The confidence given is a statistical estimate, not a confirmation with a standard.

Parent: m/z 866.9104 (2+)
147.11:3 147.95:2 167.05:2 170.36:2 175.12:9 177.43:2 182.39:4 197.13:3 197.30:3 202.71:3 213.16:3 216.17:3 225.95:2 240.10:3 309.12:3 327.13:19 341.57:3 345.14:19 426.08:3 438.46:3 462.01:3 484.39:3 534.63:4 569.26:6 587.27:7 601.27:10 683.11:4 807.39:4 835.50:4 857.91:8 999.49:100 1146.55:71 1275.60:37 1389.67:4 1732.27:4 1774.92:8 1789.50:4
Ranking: {"ESQLEFPTSLSSHDR": "highly likely, 90%"}
Modifications: none
Formula: C73H113N21O28
Calculated monoisotopic mass: 1731.8064 Da
Error: -0.1 ppm
Explained intensity: 76%
Cleavages seen: 6 of 14
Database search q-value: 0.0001
Residues whose order the peaks leave open: E1-Q3, P7-L10, S11-D14
Ions assigned:
* 999.49 = y(9)
* 1146.55 = y(10)
* 1275.60 = y(11)
* 345.14 = b(3)
* 327.13 = b(3)-H2O
* 601.27 = y(5)
* 175.12 = y(1)
* 857.91 = parent-H2O^2+
* 587.27 = b(5)
* 569.26 = b(5)-H2O

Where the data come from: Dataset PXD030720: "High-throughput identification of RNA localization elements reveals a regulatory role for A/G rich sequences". The analysed material came from Mus musculus. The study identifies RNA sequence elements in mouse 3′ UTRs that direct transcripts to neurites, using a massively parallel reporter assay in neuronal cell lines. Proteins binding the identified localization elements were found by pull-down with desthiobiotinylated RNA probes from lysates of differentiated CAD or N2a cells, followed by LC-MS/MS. Sample details: material: RNA pull-down eluate from differentiated neuronal cell lysate; extract: desthiobiotinylated RNA affinity purification. Digestion: trypsin. Run on Q Exactive HF. These are deconvoluted peaks, so an ion of higher charge, the precursor included, can appear at its 1+ m/z.